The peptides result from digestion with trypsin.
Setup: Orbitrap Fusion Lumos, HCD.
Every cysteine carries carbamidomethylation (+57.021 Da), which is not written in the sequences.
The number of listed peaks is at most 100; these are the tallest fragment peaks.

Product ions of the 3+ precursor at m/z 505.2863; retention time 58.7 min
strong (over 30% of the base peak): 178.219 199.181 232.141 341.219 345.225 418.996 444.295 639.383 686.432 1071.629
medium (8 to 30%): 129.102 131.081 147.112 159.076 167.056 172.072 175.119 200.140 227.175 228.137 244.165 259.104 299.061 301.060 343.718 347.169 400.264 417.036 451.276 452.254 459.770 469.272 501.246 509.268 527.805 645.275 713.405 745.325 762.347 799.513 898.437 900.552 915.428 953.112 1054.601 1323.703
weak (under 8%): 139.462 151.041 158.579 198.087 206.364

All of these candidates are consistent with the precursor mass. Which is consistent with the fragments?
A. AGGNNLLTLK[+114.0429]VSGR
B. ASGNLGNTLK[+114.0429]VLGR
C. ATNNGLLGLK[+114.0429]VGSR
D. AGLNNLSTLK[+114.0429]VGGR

ASGNLGNTLK[+114.0429]VLGR, candidate B.

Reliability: 99%
Ions assigned:
ion	m/z
a2	131.081
b2	159.076
y1	175.119
b3-H2O	198.087
y2	232.141
int(SGN)	259.104
y5 2+	343.718
y3	345.225
y6 2+	400.264
y4	444.295
y9-NH3 2+	527.805
y5	686.432
y6	799.513
y9-NH3	1054.601
y9	1071.629